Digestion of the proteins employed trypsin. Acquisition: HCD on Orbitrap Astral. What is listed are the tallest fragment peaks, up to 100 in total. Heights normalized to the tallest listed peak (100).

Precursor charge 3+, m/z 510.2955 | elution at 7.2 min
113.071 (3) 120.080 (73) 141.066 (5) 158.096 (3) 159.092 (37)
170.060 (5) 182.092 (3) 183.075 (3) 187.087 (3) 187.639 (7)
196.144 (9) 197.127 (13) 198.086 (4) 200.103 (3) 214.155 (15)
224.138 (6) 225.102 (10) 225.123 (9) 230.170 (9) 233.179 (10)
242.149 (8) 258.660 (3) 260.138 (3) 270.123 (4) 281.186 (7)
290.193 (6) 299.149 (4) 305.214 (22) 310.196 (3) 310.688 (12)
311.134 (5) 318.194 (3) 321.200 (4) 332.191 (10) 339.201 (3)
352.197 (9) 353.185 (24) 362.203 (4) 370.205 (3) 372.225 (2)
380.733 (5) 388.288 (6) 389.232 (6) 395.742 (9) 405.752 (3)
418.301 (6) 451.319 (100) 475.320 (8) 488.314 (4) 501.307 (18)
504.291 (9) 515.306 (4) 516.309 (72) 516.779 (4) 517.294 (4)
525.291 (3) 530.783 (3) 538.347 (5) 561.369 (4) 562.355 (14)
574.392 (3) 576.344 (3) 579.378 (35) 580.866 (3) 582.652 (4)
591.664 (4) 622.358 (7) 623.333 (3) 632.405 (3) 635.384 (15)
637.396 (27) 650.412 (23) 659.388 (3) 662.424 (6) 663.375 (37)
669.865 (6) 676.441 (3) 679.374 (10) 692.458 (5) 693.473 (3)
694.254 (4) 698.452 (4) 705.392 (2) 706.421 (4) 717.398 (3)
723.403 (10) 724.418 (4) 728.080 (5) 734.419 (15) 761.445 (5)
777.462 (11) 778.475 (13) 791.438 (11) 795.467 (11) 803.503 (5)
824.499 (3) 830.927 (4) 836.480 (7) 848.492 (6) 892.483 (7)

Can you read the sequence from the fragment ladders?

The precursor sits at m/z 510.2955 with charge 3+, so the neutral mass is 1527.865 Da.

From the C-terminus, the y series, with water plus one proton (19.018) as its origin:
y1 451.319: +432.301 = K(+304.21)
y2 637.396: +186.077 = W
y4 795.467: +158.071 = possibly A + S, or G + T
Taking the last y ion from MH+ leaves 733.40 = a stretch of undetermined residues

b series from the N-terminal end, starting value H+ (1.007):
b2 516.309: +515.302 = possibly N + P, after taking off the terminal +304.21
b3 663.375: +147.066 = F
b4 734.419: +71.044 = A
b5 791.438: +57.019 = G
b6 892.483: +101.045 = T
Mass difference, last b ion to MH+ minus H2O: 618.38 = possibly K(+304.21) + W

These steps get as far as [515.302 Da]FAGTWK[TMTpro], leaving the gaps open.

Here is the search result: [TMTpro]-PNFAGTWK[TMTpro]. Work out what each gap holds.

515.302 = [TMTpro]-PN (calculated 515.303)
Total: 1527.869 Da calculated, 1527.865 Da from the precursor.

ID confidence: high, 98%
Explained peaks: y1 at 451.319, immonium F at 120.080, b2 at 516.309, immonium W at 159.092, b3 at 663.375, y2 at 637.396, whole tag at 305.214, b4 at 734.419, a3 at 635.384, y2-NH3^2 at 310.688, y4-H2O at 777.462, b5 at 791.438, y4 at 795.467, p-H2O^3 at 504.291, b6 at 892.483, y4-H2O^2 at 389.232, y5-H2O at 848.492, a2 at 488.314, a4 at 706.421